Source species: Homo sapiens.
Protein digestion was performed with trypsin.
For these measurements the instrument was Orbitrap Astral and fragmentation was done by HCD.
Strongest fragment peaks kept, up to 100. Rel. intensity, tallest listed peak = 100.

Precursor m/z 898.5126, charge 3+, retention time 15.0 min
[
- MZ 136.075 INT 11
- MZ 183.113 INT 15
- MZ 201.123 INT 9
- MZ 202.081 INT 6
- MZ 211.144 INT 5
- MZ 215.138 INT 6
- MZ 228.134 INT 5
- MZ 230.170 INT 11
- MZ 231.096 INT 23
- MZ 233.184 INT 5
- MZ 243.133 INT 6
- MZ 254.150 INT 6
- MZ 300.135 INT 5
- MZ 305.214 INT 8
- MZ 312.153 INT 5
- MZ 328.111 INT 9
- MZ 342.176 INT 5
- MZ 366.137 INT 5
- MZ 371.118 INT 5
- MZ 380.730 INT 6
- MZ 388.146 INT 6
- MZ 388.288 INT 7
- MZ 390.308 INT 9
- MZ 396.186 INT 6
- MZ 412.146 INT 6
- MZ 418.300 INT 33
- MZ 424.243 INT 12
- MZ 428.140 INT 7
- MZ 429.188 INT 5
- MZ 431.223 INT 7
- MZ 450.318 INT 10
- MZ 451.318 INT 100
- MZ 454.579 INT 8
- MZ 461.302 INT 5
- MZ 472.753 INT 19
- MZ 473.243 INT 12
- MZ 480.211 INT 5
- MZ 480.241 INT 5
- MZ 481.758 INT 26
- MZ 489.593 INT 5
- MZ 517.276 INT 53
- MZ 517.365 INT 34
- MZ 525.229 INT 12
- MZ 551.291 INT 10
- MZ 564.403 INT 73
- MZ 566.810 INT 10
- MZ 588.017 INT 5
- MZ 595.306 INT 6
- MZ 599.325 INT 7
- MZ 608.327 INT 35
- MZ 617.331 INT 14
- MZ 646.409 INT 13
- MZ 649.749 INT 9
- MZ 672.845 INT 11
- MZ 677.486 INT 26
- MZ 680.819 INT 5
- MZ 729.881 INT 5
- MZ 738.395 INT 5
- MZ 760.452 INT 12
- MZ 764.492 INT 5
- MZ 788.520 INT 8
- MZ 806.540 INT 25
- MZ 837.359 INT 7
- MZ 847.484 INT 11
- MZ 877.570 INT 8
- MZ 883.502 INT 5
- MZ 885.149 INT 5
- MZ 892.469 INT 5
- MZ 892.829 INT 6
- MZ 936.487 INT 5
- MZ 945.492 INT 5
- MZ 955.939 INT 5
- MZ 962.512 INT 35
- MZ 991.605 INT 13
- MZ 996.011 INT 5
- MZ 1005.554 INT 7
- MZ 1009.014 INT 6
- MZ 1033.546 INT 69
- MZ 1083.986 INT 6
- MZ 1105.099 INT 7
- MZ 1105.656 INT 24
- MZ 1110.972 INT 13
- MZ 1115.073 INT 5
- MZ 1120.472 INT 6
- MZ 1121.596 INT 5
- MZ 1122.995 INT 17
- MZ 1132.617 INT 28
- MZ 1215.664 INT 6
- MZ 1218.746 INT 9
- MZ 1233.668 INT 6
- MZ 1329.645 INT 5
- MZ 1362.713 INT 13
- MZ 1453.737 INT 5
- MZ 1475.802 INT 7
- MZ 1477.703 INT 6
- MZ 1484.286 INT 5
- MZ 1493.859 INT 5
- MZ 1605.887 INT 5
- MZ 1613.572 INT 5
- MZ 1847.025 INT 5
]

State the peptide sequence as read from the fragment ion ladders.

At charge 3+, a precursor m/z of 898.5126 gives a neutral mass of 2692.516 Da.

Beginning at water plus a proton (19.018), read the y ions from the C-terminus:
y1 451.318: +432.300 = K(+304.21)
y2 564.403: +113.085 = L/I
y3 677.486: +113.083 = L/I
y4 806.540: +129.054 = E
y5 877.570: +71.030 = A
y6 991.605: +114.035 = N
y7 1105.656: +114.051 = N
y8 1218.746: +113.090 = L/I
Delta (MH+ - last y): 1474.78 = a gap, not read here

b ladder, starting at 1.007 for a proton, read from the N-terminus:
b1 418.300: +417.293 = L/I with the terminal +304.21
b2 517.365: +99.065 = V
b3 646.409: +129.044 = E
b4 760.452: +114.043 = N
b5 847.484: +87.032 = S
b6 962.512: +115.028 = D
b7 1033.546: +71.034 = A
b8 1132.617: +99.071 = V
b9 1233.668: +101.051 = T
b10 1362.713: +129.045 = E
b11 1475.802: +113.089 = L/I

Assigned peptide (+304.21)-IVENSDAVTEILNNAELLK(+304.21), theoretical mass 2692.514 Da. The mass differences alone cannot distinguish L from I.

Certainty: secure
Fragment ions:
183.113	internal-VT-18
201.123	internal-VT
202.081	internal-NS
215.138	internal-EI-28
228.134	internal-LN
231.096	internal-TE
243.133	internal-EI
305.214	tag ion
342.176	internal-LNN
388.146	internal-NSDA
390.308	a1
418.300	b1
451.318	y1
517.365	b2
564.403	y2
646.409	b3
677.486	y3
760.452	b4
788.520	y4-18
806.540	y4
847.484	b5
877.570	y5
892.829	parent-17^3
945.492	b6-17
962.512	b6
991.605	y6
1005.554	a7
1033.546	b7
1105.656	y7
1132.617	b8
1215.664	b9-18
1218.746	y8
1233.668	b9
1362.713	b10
1475.802	b11
1847.025	y14